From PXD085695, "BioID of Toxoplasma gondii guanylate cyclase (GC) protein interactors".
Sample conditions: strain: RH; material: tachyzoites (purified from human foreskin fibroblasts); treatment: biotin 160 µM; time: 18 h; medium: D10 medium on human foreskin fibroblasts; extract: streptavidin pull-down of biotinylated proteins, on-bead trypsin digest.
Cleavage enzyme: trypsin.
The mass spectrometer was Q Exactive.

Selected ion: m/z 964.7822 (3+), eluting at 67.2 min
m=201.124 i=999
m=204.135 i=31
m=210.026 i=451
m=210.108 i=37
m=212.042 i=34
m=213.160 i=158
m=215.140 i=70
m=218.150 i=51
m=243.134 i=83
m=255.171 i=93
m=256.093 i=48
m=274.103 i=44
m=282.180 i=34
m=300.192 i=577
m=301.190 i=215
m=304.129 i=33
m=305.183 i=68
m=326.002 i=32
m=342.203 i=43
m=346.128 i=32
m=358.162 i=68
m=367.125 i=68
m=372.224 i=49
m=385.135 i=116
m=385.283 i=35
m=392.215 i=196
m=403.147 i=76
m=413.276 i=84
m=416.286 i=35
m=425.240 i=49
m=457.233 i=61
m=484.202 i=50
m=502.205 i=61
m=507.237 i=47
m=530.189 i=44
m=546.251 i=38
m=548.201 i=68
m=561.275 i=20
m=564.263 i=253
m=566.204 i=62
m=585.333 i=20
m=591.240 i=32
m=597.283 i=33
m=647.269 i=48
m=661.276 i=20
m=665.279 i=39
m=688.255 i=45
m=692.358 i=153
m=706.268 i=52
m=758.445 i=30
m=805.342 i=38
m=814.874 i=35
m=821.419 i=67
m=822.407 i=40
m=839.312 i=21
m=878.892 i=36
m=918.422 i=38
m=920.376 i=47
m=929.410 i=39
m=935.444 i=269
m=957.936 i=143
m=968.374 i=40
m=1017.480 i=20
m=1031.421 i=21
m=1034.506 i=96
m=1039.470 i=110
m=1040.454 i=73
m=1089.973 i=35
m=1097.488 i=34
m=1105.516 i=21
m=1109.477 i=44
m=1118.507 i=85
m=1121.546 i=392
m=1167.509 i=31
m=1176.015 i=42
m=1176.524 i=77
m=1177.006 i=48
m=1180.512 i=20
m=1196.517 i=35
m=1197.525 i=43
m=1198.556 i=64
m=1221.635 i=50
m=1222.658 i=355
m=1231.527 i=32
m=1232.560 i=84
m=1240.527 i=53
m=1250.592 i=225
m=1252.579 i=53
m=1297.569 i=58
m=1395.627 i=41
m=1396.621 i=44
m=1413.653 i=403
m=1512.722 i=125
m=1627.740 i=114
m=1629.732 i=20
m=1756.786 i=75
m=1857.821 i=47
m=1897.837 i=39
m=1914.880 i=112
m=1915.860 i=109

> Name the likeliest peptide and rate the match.
TVVLEDGTYGTEDVYESVNEKGDSSAK
Confidence: high
Alternatives: none in contention

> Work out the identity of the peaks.
ion	m/z
y2	218.150
y3	305.183
y4	392.215
y5	507.237
y6	564.263
y7	692.358
y9	935.444
y10	1034.506
y11	1121.546
y11^2+	561.275
y12	1250.592
y13	1413.653
y14	1512.722
y15	1627.740
y16	1756.786
y16^2+	878.892
y17	1857.821
y17^2+	929.410
y18	1914.880
y18^2+	957.936
y19^2+	1039.470
y20^2+	1089.973
y21^2+	1118.507
y22^2+	1176.015
y23^2+	1240.527
b2	201.124
b3	300.192
b4	413.276
y6-18	546.251
y9-17	918.422
y12-18	1232.560
y13-18	1395.627
y13-17	1396.621
y18-17	1897.837
y22-17^2+	1167.509
y23-18^2+	1231.527
b3-18	282.180
b10-18	1017.480
a4	385.283
int. VL	213.160
int. LE-28	215.140
int. LE	243.134
int. DGT-18	256.093
int. DGT	274.103
int. VLE	342.203
int. LED	358.162
int. EDGT	403.147
int. VLED	457.233
y22^2+ iso1	1176.524

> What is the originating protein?
Coatomer subunit beta (Q9U4N3), residues 522 to 548 (other genes whose proteins hold it: 1).

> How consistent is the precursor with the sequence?
With a calculated m/z of 964.7805, the error comes to +1.8 ppm.

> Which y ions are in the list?
y2, y3, y4, y5, y6, y7, y9, y10, y11, y12, y13, y14, y15, y16, y17, y18, y19, y20, y21, y22 and y23.